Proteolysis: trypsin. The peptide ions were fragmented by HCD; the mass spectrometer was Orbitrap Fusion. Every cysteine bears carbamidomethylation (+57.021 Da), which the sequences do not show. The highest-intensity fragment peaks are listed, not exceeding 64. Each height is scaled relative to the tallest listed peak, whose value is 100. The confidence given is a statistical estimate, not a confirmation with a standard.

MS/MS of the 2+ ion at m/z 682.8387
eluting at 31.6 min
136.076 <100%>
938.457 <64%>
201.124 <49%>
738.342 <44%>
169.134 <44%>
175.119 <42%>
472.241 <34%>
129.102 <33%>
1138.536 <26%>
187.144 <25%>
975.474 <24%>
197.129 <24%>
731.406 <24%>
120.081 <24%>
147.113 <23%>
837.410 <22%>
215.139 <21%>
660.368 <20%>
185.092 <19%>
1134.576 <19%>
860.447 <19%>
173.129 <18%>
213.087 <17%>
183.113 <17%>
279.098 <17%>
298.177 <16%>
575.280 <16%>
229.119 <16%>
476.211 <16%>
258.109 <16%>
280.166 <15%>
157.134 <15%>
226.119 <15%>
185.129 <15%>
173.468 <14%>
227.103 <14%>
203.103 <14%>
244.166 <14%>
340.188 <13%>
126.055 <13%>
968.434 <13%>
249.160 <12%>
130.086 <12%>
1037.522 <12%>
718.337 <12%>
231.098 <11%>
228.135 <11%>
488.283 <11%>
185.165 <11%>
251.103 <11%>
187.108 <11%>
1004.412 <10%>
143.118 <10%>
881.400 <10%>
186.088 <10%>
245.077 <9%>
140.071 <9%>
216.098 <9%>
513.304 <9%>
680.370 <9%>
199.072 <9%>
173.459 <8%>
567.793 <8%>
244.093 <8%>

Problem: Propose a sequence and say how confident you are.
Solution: ETPVTVYVGEDR (99%)

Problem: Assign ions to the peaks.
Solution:
136.08	immonium Y
175.12	y1
203.10	a2
213.09	b2-H2O
231.10	b2
280.17	int(TPV-H2O)
298.18	int(TPV)
476.21	y4
567.79	y10 2+
575.28	y5
738.34	y6
837.41	y7
938.46	y8
1037.52	y9
1134.58	y10